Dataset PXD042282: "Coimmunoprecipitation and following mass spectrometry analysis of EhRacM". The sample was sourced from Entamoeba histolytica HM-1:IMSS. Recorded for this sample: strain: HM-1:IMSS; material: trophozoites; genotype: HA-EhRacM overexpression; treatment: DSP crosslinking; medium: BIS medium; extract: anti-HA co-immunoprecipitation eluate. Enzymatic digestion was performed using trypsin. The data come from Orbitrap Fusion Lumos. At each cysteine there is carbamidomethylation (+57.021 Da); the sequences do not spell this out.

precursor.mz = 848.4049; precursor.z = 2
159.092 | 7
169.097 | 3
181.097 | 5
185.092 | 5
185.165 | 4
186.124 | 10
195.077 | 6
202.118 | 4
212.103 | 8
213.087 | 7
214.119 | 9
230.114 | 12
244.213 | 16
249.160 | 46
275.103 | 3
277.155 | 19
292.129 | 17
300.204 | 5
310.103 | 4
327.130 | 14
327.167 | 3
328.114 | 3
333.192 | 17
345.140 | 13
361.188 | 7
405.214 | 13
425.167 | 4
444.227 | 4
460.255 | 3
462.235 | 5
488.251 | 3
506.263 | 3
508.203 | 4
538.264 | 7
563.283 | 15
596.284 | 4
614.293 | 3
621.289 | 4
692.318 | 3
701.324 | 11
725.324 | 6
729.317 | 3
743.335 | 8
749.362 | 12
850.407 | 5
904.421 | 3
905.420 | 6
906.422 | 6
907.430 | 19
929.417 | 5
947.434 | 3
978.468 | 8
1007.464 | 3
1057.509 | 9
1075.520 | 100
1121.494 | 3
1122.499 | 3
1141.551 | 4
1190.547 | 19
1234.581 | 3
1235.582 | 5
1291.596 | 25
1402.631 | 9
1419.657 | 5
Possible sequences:
* LYQTDPAGTWTEWK [0.99]
Theoretical neutral mass: 1694.7940 Da; Precursor error: +0.7 ppm; Matched intensity: 75%; Backbone bonds with an ion: 11 of 13; Neutral mass: 1694.795 Da; Residues whose order the peaks leave open: L1-Y2, W13-K14
Identified fragments: 159.09 [Imm-W] | 169.10 [internal-PA] | 185.09 [internal-DP-CO] | 202.12 [internal-QT-CO] | 212.10 [internal-QT-H2O] | 213.09 [internal-DP] | 230.11 [internal-QT] | 249.16 [a2] | 277.16 [b2] | 292.13 [internal-YQ] | 327.13 [internal-QTD-H2O] | 327.17 [internal-PAGT] | 333.19 [y2] | 345.14 [internal-QTD] | 405.21 [b3] | 444.23 [y3-H2O] | 462.24 [y3] | 488.25 [b4-H2O] | 506.26 [b4] | 508.20 [internal-YQTD] | 538.26 [y9^2+] | 563.28 [y4] | 614.29 [internal-PAGTWT] | 621.29 [b5] | 749.36 [y5] | 850.41 [y6] | 907.43 [y7] | 978.47 [y8] | 1057.51 [y9-H2O] | 1075.52 [y9] | 1190.55 [y10] | 1234.58 [b11] | 1291.60 [y11] | 1402.63 [y12-NH3] | 1419.66 [y12]